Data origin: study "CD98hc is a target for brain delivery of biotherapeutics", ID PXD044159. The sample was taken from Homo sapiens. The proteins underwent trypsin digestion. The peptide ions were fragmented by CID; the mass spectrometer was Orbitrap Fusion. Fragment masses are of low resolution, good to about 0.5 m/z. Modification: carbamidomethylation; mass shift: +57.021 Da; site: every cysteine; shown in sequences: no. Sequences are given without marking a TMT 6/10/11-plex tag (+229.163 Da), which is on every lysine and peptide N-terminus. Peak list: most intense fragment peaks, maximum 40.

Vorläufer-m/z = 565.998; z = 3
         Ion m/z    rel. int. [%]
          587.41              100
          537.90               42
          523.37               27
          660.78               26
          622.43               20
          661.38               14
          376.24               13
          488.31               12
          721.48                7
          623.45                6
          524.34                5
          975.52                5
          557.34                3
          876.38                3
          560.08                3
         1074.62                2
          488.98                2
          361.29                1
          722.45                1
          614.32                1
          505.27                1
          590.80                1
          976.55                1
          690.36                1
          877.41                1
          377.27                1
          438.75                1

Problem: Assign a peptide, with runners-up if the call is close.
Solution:
1) ATNSSWVVVFK	99%

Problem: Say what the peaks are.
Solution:
376.24 y1
377.27 y1 iso1
488.31 a3 or b7++
523.37 y2
524.34 y2 iso1
537.90 b8++
560.08 precursor-H2O+++
587.41 b9++
622.43 y3
623.45 y3 iso1
660.78 b10++
690.36 b5
721.48 y4
722.45 y4 iso1
876.38 b6
877.41 b6 iso1
975.52 b7
976.55 b7 iso1
1074.62 b8